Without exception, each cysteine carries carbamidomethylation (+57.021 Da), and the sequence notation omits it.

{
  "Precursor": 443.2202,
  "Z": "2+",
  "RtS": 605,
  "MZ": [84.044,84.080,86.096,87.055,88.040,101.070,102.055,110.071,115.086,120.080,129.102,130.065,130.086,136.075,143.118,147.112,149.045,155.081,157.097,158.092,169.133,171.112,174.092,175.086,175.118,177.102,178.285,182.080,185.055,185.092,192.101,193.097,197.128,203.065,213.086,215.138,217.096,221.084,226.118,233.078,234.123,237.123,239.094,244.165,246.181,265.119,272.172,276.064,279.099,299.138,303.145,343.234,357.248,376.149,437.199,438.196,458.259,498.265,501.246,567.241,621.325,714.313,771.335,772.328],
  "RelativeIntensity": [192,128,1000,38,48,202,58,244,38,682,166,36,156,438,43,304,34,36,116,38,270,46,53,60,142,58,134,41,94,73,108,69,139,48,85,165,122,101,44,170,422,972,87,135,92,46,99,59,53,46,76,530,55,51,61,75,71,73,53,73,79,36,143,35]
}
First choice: TYYDPVK, probability 98%
Matched intensity: 33%; Bonds covered: 5 of 6; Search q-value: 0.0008; Cleavage: one end was not made by the enzyme; Order not fixed by the main ion series: T1-Y2
Fragment annotation: 84.080 -> immonium K-NH3 | 88.040 -> immonium D | 129.102 -> y1-H2O+ | 130.086 -> y1-NH3+ | 136.075 -> immonium Y | 147.112 -> y1+ | 237.123 -> a2+ | 246.181 -> y2+ | 265.119 -> b2+ | 343.234 -> y3+ | 376.149 -> internal YDP | 458.259 -> y4+ | 621.325 -> y5+

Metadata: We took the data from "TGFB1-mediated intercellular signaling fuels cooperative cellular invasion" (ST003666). Organism(s): Homo sapiens. Conditions of this sample: material: conditioned medium; strain: follower subpopulation. The enzyme used for digestion was trypsin. Setup: Thermo Orbitrap Fusion Lumos Tribrid, HCD.